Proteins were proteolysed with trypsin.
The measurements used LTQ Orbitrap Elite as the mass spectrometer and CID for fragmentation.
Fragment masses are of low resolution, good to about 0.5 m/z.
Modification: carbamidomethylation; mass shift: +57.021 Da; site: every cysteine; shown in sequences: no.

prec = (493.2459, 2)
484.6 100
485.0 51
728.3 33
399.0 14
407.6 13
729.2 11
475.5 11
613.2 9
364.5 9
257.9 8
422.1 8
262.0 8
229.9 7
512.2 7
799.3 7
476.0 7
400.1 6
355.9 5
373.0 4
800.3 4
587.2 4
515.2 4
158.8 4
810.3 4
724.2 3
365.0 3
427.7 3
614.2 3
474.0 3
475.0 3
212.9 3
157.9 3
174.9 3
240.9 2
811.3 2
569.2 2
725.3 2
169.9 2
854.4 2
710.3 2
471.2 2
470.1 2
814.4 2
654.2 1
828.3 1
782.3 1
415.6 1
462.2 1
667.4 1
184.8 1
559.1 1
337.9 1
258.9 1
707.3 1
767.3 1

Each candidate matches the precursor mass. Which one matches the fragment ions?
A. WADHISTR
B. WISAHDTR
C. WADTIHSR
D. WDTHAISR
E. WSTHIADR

C, namely WADTIHSR.

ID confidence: 0.99
What each peak is:
157.9,y1-NH3
174.9,y1
240.9,b2-NH3
257.9,b2
262.0,y2
364.5,y6(2+)
373.0,b3
399.0,y3
474.0,b4
484.6,precursor-H2O(2+)
485.0,precursor-NH3(2+)
512.2,y4
569.2,b5-H2O
587.2,b5
613.2,y5
614.2,y5 M+1
724.2,b6
725.3,b6 M+1
728.3,y6
729.2,y6 M+1
799.3,y7
800.3,y7 M+1
811.3,b7